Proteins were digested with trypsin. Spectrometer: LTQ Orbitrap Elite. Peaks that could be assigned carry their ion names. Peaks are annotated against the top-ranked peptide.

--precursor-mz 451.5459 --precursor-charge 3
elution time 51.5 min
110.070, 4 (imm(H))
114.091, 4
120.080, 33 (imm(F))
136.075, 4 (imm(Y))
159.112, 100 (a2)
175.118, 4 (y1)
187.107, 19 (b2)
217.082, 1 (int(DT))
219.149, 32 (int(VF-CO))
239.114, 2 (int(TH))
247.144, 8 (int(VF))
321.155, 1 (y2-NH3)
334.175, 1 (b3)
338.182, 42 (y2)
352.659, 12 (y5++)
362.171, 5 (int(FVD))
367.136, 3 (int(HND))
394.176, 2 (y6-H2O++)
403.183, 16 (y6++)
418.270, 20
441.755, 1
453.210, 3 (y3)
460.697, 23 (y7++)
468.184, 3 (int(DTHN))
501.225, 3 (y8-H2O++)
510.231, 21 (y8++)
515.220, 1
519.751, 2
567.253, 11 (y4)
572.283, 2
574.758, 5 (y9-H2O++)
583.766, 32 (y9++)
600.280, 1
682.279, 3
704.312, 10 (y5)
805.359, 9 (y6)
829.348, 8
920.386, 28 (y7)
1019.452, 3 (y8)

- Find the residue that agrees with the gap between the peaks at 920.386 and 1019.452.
  A difference of 99.066 is observed; it matches valine (V), residue mass 99.068.

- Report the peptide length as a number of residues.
  Its length is 11 residues.

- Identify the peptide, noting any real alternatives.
  1. SVFVDTHNDYR (0.99)

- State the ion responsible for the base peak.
  mz=159.112; ion=a2; description=the first 2 residues (SV), charge 1+, minus CO

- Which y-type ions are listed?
  y1, y2, y3, y4, y5, y6, y7, y8 and y9.

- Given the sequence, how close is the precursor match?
  Theory gives m/z 451.5458; the error is then +0.1 ppm.